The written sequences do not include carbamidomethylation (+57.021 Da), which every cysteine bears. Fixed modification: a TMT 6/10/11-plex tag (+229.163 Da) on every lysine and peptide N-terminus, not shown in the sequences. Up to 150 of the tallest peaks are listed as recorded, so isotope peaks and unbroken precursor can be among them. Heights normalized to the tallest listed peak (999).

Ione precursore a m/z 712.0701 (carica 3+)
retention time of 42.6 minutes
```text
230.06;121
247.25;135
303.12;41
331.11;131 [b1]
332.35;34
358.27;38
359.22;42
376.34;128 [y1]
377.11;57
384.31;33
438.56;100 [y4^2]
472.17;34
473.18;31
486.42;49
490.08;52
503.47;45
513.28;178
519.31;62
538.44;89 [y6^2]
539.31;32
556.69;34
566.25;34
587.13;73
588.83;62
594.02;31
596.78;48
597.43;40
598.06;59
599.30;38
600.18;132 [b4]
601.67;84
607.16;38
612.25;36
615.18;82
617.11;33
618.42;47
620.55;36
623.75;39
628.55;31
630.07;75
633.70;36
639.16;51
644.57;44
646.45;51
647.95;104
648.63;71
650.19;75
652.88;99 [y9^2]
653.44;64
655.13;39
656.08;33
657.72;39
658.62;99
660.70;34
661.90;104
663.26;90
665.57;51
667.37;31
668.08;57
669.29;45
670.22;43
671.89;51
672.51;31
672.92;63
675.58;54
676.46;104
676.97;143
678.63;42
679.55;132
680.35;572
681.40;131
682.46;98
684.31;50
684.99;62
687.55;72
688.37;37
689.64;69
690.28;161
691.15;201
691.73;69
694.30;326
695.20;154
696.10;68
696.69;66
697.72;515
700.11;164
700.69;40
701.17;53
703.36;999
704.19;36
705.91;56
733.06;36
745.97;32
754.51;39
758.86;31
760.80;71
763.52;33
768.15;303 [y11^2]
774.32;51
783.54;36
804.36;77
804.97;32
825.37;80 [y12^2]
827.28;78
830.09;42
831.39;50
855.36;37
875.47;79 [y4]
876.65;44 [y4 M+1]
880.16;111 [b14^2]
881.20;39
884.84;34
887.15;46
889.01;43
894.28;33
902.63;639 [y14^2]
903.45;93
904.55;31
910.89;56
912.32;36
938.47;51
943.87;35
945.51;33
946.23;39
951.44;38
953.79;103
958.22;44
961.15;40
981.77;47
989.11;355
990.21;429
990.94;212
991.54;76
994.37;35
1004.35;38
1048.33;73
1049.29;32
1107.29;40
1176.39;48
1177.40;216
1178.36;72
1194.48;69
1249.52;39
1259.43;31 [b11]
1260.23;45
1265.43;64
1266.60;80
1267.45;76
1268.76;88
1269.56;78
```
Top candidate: TPGDTEGATAEAAKK
Confidence: 99%
Formula: C83[13C]12H159N20[15N]3O31
Share of listed intensity explained: 15%
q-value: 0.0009
Source protein: Cortactin-binding protein 2 (Cttnbp2, B9EJA2)
Position in protein: 15-29
Organism: Mus musculus
Residues the ladder does not order: P2-G3, T5-E6, G7-T9, A10-E11, A12-K14

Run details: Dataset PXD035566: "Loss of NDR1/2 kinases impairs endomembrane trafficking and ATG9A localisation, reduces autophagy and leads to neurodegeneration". Sample: Mus musculus. Recorded for this sample: strain: C57BL/6J background; material: hippocampus; time: postnatal day 20; extract: total proteome (phospho-enrichment flow-through), high-pH reversed-phase fraction; tmt mix: 5 control and 5 Ndr1/2 double knockout hippocampi; fraction: high-pH fraction 4. Digestion protease: trypsin. Setup: Orbitrap Eclipse, CID. Expect fragment mass errors of up to 0.5 m/z.